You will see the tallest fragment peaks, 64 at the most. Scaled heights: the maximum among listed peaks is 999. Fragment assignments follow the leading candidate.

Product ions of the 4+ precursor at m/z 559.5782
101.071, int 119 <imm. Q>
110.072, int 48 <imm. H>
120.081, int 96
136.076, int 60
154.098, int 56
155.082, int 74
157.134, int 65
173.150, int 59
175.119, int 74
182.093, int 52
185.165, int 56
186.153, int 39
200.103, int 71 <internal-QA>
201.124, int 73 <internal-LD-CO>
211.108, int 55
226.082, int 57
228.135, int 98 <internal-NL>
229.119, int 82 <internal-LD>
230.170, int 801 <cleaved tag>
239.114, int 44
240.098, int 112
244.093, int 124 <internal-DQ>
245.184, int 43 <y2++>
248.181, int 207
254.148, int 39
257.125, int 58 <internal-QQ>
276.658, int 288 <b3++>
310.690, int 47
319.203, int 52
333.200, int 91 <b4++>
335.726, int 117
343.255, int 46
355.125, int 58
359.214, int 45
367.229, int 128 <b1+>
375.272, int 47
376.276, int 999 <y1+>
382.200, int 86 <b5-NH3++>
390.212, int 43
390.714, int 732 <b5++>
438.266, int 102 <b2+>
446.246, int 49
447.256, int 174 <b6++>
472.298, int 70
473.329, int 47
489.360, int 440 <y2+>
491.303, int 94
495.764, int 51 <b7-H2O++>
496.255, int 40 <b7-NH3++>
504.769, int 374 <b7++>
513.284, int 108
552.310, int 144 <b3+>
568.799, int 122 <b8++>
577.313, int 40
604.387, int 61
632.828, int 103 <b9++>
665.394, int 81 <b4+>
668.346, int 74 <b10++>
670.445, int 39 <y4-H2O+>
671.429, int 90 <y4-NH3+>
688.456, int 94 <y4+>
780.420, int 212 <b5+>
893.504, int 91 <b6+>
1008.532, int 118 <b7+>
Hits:
1) (+229.16)-HANLDLDQQALVQALK(+229.16) | 99%
Mods: a TMT 6/10/11-plex tag on the N-terminus and a TMT 6/10/11-plex tag on K16 | Molecular formula: C93[13C]8H169N25[15N]2O29 | Calculated monoisotopic mass: 2234.2789 Da | Share of listed intensity explained: 75% | Backbone bonds with an ion: 13 of 15 | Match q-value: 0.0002 | Residues the ladder does not order: L11-V12, Q13-A14

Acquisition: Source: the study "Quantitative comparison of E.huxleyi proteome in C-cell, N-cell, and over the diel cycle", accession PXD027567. Derived from Emiliania huxleyi. Quantitative TMT proteomics of whole-cell Emiliania huxleyi proteome over a 24 hour light/dark cycle, and comparing calcifying C-cells with non-calcifying N-cells. The design samples time points across the diel cycle. Digestion of the proteins employed trypsin. The spectra come from Q Exactive HF, and fragmentation was by HCD.